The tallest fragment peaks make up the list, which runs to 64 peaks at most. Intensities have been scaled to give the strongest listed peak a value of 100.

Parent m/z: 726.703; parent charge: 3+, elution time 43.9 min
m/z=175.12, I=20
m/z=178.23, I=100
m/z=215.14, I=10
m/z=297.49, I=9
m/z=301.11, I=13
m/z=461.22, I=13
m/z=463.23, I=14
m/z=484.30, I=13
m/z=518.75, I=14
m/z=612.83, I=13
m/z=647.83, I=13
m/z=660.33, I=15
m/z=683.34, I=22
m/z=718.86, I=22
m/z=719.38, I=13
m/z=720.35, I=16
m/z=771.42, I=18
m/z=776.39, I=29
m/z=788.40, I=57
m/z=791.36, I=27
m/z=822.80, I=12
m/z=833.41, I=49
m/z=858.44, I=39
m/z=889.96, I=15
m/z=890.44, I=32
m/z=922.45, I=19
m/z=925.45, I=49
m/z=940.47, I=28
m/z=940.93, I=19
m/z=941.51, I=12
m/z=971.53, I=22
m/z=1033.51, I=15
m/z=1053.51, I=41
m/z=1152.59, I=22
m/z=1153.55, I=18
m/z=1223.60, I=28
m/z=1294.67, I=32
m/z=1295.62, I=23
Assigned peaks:
y1: 175.12
y6: 660.33
y8: 788.40
y9: 925.45
y9++: 463.23
y10: 1053.51
y11: 1152.59
y12: 1223.60
y13: 1294.67
y13++: 647.83
y14++: 683.34
y15++: 718.86
y16++: 776.39
y17++: 833.41
y18++: 889.96
y19++: 940.47
y10-NH3++: 518.75
internal TL: 215.14
internal NDA: 301.11
Candidate: IGQTLNDAAAAVQHGAAELGDR
ID confidence: very high
Lower-ranked matches: none close
Theoretical neutral mass: 2177.0825 Da; Matched intensity: 53%; Cleavages seen: 14 of 21; Measured neutral mass: 2177.087 Da

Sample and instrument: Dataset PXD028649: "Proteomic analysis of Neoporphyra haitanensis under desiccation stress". The sample was sourced from Pyropia haitanensis. Sample details: material: thalli; treatment: hydrated (control). Protein digestion was performed with trypsin. Mass spectrometer: Orbitrap Fusion Lumos. Fragmentation method: HCD.